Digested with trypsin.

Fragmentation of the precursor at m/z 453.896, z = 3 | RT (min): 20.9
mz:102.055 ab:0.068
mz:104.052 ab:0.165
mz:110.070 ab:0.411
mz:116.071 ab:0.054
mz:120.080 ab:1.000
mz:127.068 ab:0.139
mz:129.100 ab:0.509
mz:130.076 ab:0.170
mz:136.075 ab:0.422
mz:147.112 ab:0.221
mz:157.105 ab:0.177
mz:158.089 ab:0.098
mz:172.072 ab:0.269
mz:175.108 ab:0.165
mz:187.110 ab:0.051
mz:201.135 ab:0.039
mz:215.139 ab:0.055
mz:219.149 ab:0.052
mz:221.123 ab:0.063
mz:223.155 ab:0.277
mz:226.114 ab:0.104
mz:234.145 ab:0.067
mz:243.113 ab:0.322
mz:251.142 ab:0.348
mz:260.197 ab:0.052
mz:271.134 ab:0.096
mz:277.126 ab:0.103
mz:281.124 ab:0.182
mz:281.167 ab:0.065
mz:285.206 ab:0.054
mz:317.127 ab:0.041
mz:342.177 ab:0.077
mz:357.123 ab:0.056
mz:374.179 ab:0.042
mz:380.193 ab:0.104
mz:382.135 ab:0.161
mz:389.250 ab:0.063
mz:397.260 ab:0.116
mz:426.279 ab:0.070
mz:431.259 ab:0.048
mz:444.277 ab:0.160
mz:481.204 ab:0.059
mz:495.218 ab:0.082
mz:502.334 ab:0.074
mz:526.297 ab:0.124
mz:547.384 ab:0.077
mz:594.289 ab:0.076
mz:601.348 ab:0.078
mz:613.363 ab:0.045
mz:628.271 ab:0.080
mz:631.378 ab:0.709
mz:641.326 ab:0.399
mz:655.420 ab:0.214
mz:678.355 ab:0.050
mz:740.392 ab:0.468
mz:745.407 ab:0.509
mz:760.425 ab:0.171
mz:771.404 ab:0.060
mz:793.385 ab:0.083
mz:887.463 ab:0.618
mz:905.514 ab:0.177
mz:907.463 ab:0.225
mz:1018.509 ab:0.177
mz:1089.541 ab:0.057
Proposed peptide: VGNAMFVDEHLK (prob. 0.99)
Molecular formula: C60H94N16O18S
Monoisotopic mass: 1358.6653 Da
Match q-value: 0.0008
Observed mass: 1358.666 Da
Peak assignments: immonium E 102.06 | immonium M 104.05 | immonium H 110.07 | immonium F 120.08 | a_2+ 129.10 | y_1+ 147.11 | y_2+ 260.20 | internal-NAM 317.13 | b_4+ 342.18 | internal-EHL 380.19 | internal-DEH 382.14 | y_3+ 397.26 | internal-VDEH 481.20 | internal-DEHL 495.22 | y_4+ 526.30 | y_5+ 641.33 | y_6+ 740.39 | y_7+ 887.46 | y_8+ 1018.51 | y_9+ 1089.54